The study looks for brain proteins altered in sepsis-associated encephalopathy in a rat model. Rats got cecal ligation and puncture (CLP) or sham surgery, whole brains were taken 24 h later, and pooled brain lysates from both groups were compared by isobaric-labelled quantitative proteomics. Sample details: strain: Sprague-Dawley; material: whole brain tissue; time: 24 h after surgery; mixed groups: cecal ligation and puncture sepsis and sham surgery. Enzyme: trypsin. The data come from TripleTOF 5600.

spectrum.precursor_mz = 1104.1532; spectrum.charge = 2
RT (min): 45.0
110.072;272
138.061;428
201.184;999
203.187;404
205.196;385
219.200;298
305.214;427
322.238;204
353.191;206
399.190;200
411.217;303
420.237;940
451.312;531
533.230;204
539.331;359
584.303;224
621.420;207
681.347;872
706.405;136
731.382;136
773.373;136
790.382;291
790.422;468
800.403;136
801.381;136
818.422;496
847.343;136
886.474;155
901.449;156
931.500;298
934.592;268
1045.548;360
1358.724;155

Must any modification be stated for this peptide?
Yes. On the peptide: an iTRAQ 8-plex tag on the N-terminus and an iTRAQ 8-plex tag on K14.

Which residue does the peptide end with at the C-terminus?
Lysine, K.

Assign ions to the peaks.
451.31 y1, 621.42 y3, 420.24 b1, 681.35 b3, 818.42 b4, 931.50 b5, 1045.55 b6, 800.40 b4-H2O, 801.38 b4-NH3, 110.07 imm(H), 305.21 whole tag

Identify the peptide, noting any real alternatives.
(+304.21)-DFNHINVELSLLGK(+304.21) - 0.99

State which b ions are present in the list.
b1, b3, b4, b5 and b6.

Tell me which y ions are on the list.
y1 and y3.

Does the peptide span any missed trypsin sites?
Zero.

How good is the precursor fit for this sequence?
Against the calculated m/z of 1104.1358, the error is +15.7 ppm.